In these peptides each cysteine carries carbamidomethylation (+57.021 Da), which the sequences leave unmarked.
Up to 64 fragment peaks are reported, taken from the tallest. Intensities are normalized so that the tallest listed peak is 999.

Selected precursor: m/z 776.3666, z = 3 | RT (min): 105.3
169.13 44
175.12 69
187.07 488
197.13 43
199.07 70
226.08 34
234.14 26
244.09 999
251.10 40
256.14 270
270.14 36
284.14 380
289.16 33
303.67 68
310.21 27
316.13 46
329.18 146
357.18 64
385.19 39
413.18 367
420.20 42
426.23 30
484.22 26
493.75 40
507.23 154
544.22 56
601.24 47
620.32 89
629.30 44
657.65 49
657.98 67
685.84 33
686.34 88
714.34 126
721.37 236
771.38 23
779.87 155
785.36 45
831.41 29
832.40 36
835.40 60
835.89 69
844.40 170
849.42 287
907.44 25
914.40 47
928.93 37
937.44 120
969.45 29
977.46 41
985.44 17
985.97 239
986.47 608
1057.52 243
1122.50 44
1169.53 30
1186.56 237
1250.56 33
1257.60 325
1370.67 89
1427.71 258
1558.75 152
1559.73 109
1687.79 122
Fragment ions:
| m/z | ion |
|---|---|
| 175.12 | y1 +R |
| 289.16 | y2 +N |
| 420.20 | y3 +M |
| 507.23 | y4 +S |
| 620.32 | y5 +L |
| 721.37 | y6 +T |
| 849.42 | y7 +Q |
| 986.47 | y8 +H |
| 493.75 | y8^2 |
| 1057.52 | y9 +A |
| 1186.56 | y10 +E |
| 1257.60 | y11 +A |
| 629.30 | y11^2 |
| 1370.67 | y12 +L |
| 685.84 | y12^2 |
| 1427.71 | y13 +G |
| 1558.75 | y14 +M |
| 779.87 | y14^2 |
| 1687.79 | y15 +E |
| 844.40 | y15^2 |
| 937.44 | y16^2 +W |
| 985.97 | y17^2 +P |
| 714.34 | y19^3 +GL |
| 187.07 | b2 +DA |
| 244.09 | b3 +G |
| 357.18 | b4 +L |
| 831.41 | y7-H2O |
| 832.40 | y7-NH3 |
| 969.45 | y8-NH3 |
| 1169.53 | y10-NH3 |
| 835.40 | y15-H2O^2 |
| 928.93 | y16-NH3^2 |
| 977.46 | y17-NH3^2 |
| 226.08 | b3-H2O |
| 329.18 | a4 |
| 256.14 | internal PW-CO |
| 284.14 | internal PW |
| 316.13 | internal WE |
| 413.18 | internal PWE |
| 601.24 | internal PWEMG |
| 835.89 | y15-H2O^2 isotope |
Leading candidate: DAGLPWEMGLAEAHQTLSMNR (confidence 99%)
Modified residues: none | Chemical formula: C99H155N29O32S2 | Error: -2.3 ppm | Backbone bonds with an ion: 19 of 20 | Source protein: Glutamate synthase large subunit (gltB, A0AAX1K0V6) | Species: Streptococcus mutans | Neutral mass: 2326.078 Da | Order not fixed by the main ion series: D1-A2

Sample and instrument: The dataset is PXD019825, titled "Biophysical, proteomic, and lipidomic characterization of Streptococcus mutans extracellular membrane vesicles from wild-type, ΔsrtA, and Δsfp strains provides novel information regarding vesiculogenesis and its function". Species: Streptococcus mutans serotype C. Experimental condition: material: cytoplasmic membrane; medium: Terleckyj defined medium; genotype: wild type. The digesting enzyme was trypsin. Recorded on Q Exactive HF.